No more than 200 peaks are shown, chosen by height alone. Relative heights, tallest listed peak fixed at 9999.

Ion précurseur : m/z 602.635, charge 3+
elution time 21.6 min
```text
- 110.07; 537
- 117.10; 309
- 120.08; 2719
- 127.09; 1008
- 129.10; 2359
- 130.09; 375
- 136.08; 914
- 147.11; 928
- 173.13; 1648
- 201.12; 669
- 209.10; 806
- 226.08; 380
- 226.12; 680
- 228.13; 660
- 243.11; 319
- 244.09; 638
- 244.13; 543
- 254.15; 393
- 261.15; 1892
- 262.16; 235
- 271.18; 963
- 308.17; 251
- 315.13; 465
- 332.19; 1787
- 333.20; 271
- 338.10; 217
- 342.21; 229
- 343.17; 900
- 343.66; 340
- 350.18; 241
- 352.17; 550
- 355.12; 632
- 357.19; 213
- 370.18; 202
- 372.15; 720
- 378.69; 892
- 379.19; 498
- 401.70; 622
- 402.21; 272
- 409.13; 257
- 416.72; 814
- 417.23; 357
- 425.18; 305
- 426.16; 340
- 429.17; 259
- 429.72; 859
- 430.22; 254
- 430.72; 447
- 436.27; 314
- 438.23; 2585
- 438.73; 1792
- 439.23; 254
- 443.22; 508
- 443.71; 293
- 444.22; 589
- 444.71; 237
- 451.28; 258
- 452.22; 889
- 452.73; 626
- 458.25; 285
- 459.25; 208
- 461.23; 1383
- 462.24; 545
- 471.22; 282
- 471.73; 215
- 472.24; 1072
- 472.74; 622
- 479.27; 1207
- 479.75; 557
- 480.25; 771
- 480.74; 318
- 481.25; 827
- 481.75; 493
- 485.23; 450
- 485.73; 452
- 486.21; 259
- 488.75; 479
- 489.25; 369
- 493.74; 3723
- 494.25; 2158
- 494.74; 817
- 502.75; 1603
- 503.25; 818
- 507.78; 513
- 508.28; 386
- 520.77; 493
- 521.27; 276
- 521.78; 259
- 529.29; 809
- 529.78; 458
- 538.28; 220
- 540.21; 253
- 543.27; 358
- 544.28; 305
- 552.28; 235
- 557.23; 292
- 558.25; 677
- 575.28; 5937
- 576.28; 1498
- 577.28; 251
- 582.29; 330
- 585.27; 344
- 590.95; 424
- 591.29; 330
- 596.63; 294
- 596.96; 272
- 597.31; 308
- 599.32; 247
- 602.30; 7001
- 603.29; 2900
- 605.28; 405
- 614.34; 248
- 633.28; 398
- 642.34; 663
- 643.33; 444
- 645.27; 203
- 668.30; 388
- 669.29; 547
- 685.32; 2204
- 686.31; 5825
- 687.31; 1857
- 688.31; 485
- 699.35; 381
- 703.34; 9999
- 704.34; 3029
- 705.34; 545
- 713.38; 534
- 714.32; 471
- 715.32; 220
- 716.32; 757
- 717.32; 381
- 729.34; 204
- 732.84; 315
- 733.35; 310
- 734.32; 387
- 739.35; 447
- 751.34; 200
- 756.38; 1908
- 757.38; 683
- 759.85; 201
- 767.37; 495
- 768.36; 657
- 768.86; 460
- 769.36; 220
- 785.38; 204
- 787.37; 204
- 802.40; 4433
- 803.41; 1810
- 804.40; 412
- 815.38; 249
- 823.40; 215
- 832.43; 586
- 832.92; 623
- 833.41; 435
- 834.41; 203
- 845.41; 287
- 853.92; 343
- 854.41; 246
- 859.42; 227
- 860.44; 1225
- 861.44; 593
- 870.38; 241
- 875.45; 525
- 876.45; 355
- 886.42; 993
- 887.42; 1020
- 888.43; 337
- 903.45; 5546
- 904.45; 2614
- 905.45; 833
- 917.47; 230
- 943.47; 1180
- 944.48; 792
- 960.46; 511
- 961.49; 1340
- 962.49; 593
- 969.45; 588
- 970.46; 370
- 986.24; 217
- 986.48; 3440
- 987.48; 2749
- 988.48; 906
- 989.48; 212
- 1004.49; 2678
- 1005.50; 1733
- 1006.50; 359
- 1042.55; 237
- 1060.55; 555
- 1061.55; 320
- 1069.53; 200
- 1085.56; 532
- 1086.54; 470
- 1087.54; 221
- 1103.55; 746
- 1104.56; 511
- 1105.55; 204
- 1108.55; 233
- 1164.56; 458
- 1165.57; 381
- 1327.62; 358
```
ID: VK(+43.01)AHYGGFTVQNEANK
Confidence: high
Molecular formula: C79H120N24O25 | Intensity explained: 68% | Backbone bonds with an ion: 15 of 15 | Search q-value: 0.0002 | Source protein: Fibrinogen beta chain (FGB, P02675) | Residues: 352-367 | Species: Homo sapiens | Measured neutral mass: 1804.883 Da | Order not shown by the fragments: none
Fragment matches: {"147.11": "y1", "261.15": "y2", "332.19": "y3", "461.23": "y4", "575.28": "y5", "703.34": "y6", "352.17": "y6(2+)", "802.40": "y7", "401.70": "y7(2+)", "1164.56": "y11", "1327.62": "y12", "732.84": "y13(2+)", "768.36": "y14(2+)", "853.92": "y15(2+)", "271.18": "b2", "342.21": "b3", "479.27": "b4", "642.34": "b5", "699.35": "b6", "350.18": "b6(2+)", "756.38": "b7", "378.69": "b7(2+)", "903.45": "b8", "452.22": "b8(2+)", "1004.49": "b9", "502.75": "b9(2+)", "1103.55": "b10", "552.28": "b10(2+)", "129.10": "y1-H2O", "130.09": "y1-NH3", "244.13": "y2-NH3", "443.22": "y4-H2O", "558.25": "y5-NH3", "685.32": "y6-H2O", "686.31": "y6-NH3", "343.17": "y6-H2O(2+)", "343.66": "y6-NH3(2+)", "785.38": "y7-NH3", "759.85": "y14-NH3(2+)", "845.41": "y15-NH3(2+)", "254.15": "b2-NH3", "127.09": "b2-H2O(2+)", "739.35": "b7-NH3", "370.18": "b7-NH3(2+)", "886.42": "b8-NH3", "443.71": "b8-NH3(2+)", "986.48": "b9-H2O", "493.74": "b9-H2O(2+)", "1085.56": "b10-H2O", "1086.54": "b10-NH3", "543.27": "b10-H2O(2+)", "729.34": "b13-NH3(2+)", "451.28": "a4", "614.34": "a5", "875.45": "a8", "596.63": "p-H2O(3+)", "173.13": "int TV-CO", "201.12": "int TV", "209.10": "int AH", "226.08": "int NE-H2O", "228.13": "int VQ", "243.11": "int QN", "244.09": "int NE", "315.13": "int NEA", "429.17": "int NEAN", "110.07": "immonium H", "120.08": "immonium F", "136.08": "immonium Y", "262.16": "y2+i", "333.20": "y3+i", "379.19": "b7(2+)+i", "402.21": "y7(2+)+i", "452.73": "b8(2+)+i", "462.24": "y4+i", "494.25": "b9-H2O(2+)+i", "494.74": "b9-H2O(2+)+2i", "503.25": "b9(2+)+i", "576.28": "y5+i", "577.28": "y5+2i", "596.96": "p-H2O(3+)+i", "643.33": "b5+i", "687.31": "y6-NH3+i", "688.31": "y6-NH3+2i", "704.34": "y6+i", "705.34": "y6+2i", "757.38": "b7+i", "768.86": "y14(2+)+i", "769.36": "y14(2+)+2i", "803.41": "y7+i", "854.41": "y15(2+)+i", "876.45": "a8+i", "887.42": "b8-NH3+i", "888.43": "b8-NH3+2i", "904.45": "b8+i", "905.45": "b8+2i", "987.48": "b9-H2O+i", "988.48": "b9-H2O+2i", "989.48": "b9-H2O+3i", "1005.50": "b9+i", "1006.50": "b9+2i", "1087.54": "b10-NH3+i", "1104.56": "b10+i", "1165.57": "y11+i"}

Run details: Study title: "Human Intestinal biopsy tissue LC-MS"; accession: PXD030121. In terms of species, the sample is from Homo sapiens. Recorded for this sample: material: colon biopsy tissue; clinical group: severe ulcerative colitis; treatment: none (no infliximab history). For digestion, trypsin was used. The peptide ions were fragmented by HCD; the mass spectrometer was Orbitrap Exploris 480.